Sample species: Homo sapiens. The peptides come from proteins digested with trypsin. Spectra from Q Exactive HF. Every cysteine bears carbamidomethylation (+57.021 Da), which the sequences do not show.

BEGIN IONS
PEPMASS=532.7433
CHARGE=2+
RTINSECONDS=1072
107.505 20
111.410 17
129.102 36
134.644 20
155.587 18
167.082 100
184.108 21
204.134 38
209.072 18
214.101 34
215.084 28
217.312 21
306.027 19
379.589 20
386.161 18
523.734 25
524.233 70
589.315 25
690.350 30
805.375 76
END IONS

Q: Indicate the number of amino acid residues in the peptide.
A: Residue count: 9.

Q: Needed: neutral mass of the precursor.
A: 1063.472 Da; that is (m/z − 1.00728) times 2.

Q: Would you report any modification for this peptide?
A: The answer is no.

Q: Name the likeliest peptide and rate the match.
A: QMDTNRDGK, probability 99%

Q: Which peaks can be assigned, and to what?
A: 204.134 = y(2); 589.315 = y(5); 690.350 = y(6); 805.375 = y(7); 129.102 = y(1)-H2O; 523.734 = precursor-H2O^2+; 524.233 = precursor-NH3^2+

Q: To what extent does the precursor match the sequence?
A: With a calculated m/z of 532.7431, the error comes to +0.4 ppm.

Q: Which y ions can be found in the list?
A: y2, y5, y6 and y7.